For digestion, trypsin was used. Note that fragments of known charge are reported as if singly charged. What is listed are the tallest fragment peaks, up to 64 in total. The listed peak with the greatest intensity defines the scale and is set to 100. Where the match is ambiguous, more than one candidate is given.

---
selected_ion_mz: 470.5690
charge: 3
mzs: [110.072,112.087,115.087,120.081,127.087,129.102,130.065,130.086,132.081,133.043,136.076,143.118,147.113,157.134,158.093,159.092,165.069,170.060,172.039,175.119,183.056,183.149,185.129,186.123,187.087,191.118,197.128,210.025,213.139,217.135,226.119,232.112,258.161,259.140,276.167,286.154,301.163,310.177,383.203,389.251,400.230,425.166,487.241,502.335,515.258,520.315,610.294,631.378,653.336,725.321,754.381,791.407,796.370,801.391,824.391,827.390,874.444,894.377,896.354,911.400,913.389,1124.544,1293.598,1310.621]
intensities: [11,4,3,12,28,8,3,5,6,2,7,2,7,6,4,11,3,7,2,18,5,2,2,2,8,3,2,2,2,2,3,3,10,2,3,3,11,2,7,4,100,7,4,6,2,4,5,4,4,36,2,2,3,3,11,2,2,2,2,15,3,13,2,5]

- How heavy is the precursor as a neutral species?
  The m/z less the proton mass (1.00728), all multiplied by 3, is 1408.685 Da.

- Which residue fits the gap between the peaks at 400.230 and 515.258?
  The two peaks differ by 115.028; this matches aspartate (D), residue mass 115.027.

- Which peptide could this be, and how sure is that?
  VWGSRPPDDPGAR
Reliability: almost certain, 99%

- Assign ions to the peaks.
  400.23 (y4); 175.12 (y1); 1124.54 (y11); 824.39 (y8); 159.09 (imm W); 301.16 (int(GSR)); 258.16 (a2); 383.20 (y4-NH3); 425.17 (int(PPDD)); 1310.62 (y12); 158.09 (y1-NH3); 112.09 (imm R-NH3); 487.24 (int(WGSR)); 286.15 (b2); 226.12 (int(PGA)); 1293.60 (y12-NH3); 515.26 (y5)

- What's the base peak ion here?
  At m/z 400.230 the ion is y4, which denotes the last 4 residues (PGAR), charge 1+.

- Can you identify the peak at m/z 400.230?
  The signal at m/z 400.230 corresponds to y4, namely the last 4 residues (PGAR), charge 1+.